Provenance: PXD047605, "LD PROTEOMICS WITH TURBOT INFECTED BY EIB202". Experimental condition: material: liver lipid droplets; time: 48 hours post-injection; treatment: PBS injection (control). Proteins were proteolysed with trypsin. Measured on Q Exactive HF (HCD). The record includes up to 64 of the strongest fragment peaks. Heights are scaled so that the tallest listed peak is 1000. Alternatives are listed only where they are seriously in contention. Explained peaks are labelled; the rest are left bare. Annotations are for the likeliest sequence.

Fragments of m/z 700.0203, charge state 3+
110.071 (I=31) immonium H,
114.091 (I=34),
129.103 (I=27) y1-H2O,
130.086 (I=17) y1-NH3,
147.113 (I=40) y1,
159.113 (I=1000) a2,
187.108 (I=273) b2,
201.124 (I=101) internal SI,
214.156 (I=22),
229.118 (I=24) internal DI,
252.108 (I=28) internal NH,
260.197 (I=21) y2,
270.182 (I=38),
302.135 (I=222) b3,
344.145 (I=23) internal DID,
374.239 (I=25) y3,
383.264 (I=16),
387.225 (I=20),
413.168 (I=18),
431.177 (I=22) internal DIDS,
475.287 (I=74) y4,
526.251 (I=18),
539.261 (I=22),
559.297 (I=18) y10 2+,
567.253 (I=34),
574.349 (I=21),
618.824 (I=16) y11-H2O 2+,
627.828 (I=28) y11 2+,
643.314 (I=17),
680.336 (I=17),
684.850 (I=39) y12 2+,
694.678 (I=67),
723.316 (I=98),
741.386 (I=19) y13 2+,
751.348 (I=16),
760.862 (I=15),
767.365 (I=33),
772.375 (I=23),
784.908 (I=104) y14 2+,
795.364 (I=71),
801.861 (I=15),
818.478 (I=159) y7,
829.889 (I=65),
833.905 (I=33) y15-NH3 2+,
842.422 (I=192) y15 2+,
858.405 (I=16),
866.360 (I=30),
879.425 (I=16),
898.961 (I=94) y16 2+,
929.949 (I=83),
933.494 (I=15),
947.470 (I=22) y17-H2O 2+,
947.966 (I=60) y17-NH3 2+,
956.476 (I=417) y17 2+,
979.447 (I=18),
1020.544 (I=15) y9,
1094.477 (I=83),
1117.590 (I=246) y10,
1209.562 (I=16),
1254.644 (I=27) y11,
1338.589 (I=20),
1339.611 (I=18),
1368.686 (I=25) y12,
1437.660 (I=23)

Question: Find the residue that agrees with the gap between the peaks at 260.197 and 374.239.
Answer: Between the peaks lies a gap of 114.042, matching asparagine (N), for which the residue mass is 114.043.

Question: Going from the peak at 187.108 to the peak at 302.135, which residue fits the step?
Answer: The gap amounts to 115.027; the matching residue is aspartate (D) at residue mass 115.027.

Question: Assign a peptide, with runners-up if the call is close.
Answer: SVDIDSINHPSDPFVTNIK
Confidence: 0.99

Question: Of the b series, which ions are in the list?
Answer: b2 and b3.

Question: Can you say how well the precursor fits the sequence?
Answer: The deviation from the calculated m/z of 700.0199 is +0.6 ppm.